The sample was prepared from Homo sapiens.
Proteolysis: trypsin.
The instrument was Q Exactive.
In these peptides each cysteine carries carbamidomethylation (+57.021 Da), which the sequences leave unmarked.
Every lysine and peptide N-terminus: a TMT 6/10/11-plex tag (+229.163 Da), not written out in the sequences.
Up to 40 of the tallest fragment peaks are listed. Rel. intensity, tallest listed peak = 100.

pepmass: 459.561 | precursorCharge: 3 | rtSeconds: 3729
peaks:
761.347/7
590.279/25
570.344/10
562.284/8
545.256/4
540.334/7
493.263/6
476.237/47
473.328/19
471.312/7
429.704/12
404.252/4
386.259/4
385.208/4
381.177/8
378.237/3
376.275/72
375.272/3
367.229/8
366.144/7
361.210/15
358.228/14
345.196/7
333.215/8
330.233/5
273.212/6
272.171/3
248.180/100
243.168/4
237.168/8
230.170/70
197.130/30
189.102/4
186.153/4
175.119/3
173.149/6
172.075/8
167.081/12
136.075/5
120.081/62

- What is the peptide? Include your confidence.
  1) MDNFS[Phospho]PK, probability 99%

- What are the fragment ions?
  376.275 -> y1, 230.170 -> tag ion, 120.081 -> imm F, 476.237 -> b2, 590.279 -> b3, 473.328 -> y2, 361.210 -> b1, 562.284 -> a3, 237.168 -> y2 2+, 333.215 -> a1

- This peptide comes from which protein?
  E3 ubiquitin-protein ligase Topors (TOPORS, Q9NS56), residues 77 to 83.

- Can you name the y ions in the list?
  y1 and y2.